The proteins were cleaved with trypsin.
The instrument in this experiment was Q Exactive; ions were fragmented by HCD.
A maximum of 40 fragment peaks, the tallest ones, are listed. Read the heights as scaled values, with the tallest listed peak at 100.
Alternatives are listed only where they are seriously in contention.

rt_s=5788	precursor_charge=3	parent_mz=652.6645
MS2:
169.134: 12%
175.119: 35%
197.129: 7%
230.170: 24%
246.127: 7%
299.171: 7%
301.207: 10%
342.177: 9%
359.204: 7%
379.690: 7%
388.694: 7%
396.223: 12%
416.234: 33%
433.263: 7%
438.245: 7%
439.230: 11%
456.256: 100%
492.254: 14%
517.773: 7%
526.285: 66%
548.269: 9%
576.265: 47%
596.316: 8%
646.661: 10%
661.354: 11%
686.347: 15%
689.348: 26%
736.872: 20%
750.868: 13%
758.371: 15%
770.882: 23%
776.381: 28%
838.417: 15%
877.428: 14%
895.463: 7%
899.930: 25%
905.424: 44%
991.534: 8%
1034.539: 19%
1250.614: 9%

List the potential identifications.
{"(+229.16)-ADC(+57.02)ISEPVNREPPSR": "99%"}

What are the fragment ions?
175.119 = y1 +R; 359.204 = y3 +PS; 456.256 = y4 +P; 526.285 = y9^2+; 770.882 = y13^2+; 301.207 = b1 +(+229.16)-A; 416.234 = b2 +D; 576.265 = b3 +C(+57.02); 689.348 = b4 +I; 776.381 = b5 +S; 905.424 = b6 +E; 686.347 = b10^2+; 750.868 = b11^2+ +E; 342.177 = y3-NH3; 438.245 = y4-H2O; 439.230 = y4-NH3; 838.417 = y7-NH3; 1034.539 = y9-NH3; 517.773 = y9-NH3^2+; 1250.614 = y11-NH3; 758.371 = b5-H2O; 548.269 = a3; 661.354 = a4; 877.428 = a6; 646.661 = prec-H2O^3+; 169.134 = internal-PV-CO; 197.129 = internal-PV; 596.316 = internal-PVNRE; 230.170 = intact tag

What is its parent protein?
Glycerol-3-phosphate dehydrogenase, mitochondrial (GPD2, P43304), residues 43 to 57.

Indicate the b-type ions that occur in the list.
b1, b2, b3, b4, b5, b6, b10 and b11.